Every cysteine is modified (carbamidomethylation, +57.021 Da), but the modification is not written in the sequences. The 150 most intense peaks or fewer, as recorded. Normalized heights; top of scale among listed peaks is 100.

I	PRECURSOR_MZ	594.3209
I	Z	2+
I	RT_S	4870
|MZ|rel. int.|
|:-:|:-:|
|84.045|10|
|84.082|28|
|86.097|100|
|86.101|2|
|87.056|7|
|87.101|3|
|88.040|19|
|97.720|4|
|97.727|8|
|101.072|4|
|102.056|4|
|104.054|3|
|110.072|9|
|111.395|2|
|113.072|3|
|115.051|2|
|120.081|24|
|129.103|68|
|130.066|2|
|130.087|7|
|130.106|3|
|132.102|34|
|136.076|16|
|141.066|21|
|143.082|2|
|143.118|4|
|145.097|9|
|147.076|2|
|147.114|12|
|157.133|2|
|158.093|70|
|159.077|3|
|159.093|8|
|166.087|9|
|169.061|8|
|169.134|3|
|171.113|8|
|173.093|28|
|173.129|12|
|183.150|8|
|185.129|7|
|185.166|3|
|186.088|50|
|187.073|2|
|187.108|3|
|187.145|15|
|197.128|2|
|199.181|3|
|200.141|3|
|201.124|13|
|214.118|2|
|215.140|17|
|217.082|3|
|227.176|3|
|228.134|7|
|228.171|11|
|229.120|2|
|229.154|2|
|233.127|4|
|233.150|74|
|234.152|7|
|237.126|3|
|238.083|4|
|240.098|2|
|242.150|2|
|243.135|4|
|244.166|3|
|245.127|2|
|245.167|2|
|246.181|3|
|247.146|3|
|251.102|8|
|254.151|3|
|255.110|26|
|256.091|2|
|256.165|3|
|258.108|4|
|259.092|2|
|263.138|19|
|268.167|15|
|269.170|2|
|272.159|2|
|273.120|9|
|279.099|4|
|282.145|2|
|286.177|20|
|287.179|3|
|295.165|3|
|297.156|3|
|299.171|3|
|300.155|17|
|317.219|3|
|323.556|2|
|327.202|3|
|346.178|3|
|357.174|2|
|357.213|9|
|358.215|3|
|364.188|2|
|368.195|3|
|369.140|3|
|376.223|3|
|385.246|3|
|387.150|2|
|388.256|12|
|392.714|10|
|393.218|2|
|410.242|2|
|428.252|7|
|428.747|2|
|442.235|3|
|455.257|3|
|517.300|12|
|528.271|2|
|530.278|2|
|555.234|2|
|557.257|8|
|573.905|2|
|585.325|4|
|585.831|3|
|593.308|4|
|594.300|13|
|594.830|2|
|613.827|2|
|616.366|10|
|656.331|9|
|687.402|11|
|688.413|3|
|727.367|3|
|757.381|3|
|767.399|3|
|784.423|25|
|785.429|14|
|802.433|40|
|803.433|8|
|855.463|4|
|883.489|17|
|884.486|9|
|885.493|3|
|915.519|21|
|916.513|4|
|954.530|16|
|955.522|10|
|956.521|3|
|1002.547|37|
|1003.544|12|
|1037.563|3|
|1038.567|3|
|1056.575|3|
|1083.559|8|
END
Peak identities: y1 +K at 147.11 | y2 +V at 246.18 | y3 +A at 317.22 | y4 +A at 388.26 | y5 +E at 517.30 | y6 +V at 616.37 | y7 +A at 687.40 | y8 +D at 802.43 | y9 +L at 915.52 | y10 +S at 1002.55 | b2 +NA at 186.09 | b3 +S at 273.12 | y1-H2O at 129.10 | y1-NH3 at 130.09 | y2-H2O at 228.17 | y2-NH3 at 229.15 | y8-H2O at 784.42 | y8-H2O^2 at 392.71 | b2-NH3 at 169.06 | b3-H2O at 255.11 | b3-NH3 at 256.09 | b4-H2O at 368.20 | a1 at 87.06 | a2 at 158.09 | a3 at 245.13 | int AAV at 242.15 | int ASL-H2O at 254.15 | int ASL at 272.16 | int LDA at 300.16 | Imm-E-H2O at 84.05 | Imm-K-NH3 at 84.08 | Imm-L/I at 86.10 | Imm-D at 88.04 | Imm-E at 102.06 | Imm-L/I isotope at 87.10 | y1-H2O isotope at 130.11 | y8-H2O^2 isotope at 393.22 | y8-H2O isotope at 785.43 | y8 isotope at 803.43 | y10 isotope at 1003.54
Best candidate: NASLDAVEAAVK
Conf.: 99%
Other candidates: n/a
Mass error: +6.6 ppm; Cleavages seen: 10 of 11

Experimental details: The sample derives from Nematostella vectensis. Sample conditions: material: whole polyps (3 females pooled); strain: North Carolina population; treatment: control (20 °C, normal conditions). Digestion: trypsin. MS instrument: Q Exactive | fragmentation: HCD.